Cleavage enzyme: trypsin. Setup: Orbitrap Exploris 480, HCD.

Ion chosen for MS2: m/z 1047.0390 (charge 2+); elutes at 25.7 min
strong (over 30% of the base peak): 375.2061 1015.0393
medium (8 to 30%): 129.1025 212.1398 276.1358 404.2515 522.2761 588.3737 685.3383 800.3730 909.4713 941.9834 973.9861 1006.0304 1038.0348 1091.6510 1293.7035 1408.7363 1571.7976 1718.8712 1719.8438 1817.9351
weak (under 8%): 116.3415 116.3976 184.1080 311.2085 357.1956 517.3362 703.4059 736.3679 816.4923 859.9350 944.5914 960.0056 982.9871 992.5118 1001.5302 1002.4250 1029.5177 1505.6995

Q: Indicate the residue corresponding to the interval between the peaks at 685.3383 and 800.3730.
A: The observed gap, 115.0347, agrees with the residue mass of aspartate (D), 115.0269.

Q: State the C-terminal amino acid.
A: Lysine (K)

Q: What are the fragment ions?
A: y3 at 404.2515, y4 at 517.3362, y5 at 588.3737, y6 at 703.4059, y7 at 816.4923, y8 at 944.5914, y9 at 1091.6510, y11 at 1293.7035, y12 at 1408.7363, y13 at 1571.7976, y14 at 1718.8712, y14^2 at 859.9350, b2 at 276.1358, b3 at 375.2061, b4 at 522.2761, b5 at 685.3383, b6 at 800.3730, b8 at 1002.4250, b12 at 1505.6995, b15 at 1817.9351, b15^2 at 909.4713, b16^2 at 973.9861, y1-H2O at 129.1025, b2-CH4SO at 212.1398, b3-CH4SO at 311.2085, b3-H2O at 357.1956, b6-CH4SO at 736.3679, precursor-CH4SO^2 at 1015.0393, precursor-H2O^2 at 1038.0348

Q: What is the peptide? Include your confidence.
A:
  M(ox)KVFYDSDFKLDALKEK (very high, 99%)

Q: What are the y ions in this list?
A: y3, y4, y5, y6, y7, y8, y9, y11, y12, y13 and y14.

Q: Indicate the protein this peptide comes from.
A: Ketol-acid reductoisomerase (NADP(+)) (ilvC, Q6LZH4, Methanococcus maripaludis), residues 1 to 17.